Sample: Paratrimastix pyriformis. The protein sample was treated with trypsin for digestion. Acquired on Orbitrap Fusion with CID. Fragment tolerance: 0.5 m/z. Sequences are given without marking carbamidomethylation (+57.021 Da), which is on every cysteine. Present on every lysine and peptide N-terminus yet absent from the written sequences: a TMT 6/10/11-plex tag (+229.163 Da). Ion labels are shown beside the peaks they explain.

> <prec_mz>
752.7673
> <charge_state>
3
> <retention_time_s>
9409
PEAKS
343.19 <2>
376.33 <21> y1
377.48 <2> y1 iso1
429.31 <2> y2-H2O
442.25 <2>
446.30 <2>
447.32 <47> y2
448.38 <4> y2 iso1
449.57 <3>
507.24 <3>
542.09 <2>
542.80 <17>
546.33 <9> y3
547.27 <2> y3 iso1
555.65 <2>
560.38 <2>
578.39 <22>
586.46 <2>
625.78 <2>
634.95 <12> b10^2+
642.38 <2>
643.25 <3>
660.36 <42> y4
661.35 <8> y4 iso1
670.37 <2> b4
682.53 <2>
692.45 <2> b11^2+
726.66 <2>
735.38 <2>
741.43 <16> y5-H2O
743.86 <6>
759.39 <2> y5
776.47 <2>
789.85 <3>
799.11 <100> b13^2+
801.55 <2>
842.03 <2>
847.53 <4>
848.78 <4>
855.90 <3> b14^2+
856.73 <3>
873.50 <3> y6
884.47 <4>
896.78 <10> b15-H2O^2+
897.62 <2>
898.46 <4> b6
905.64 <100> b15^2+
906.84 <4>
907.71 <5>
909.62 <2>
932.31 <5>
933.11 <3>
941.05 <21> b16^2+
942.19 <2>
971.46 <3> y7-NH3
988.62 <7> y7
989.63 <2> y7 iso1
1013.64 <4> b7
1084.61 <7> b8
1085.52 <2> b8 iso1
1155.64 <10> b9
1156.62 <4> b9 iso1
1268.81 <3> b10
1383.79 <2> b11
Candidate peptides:
* IVLDEVDAALDNVNVAK (confidence 99%)
Monoisotopic mass: 2255.2779 Da | Precursor error: +1.0 ppm | Bonds covered: 12 of 16 | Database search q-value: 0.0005 | Source protein: Structural maintenance of chromosomes protein 1 (PAPYR_10538, A0ABQ8U5Q9) | Residues: 166-182 | Order taken from the database: I1-D4, E5-V6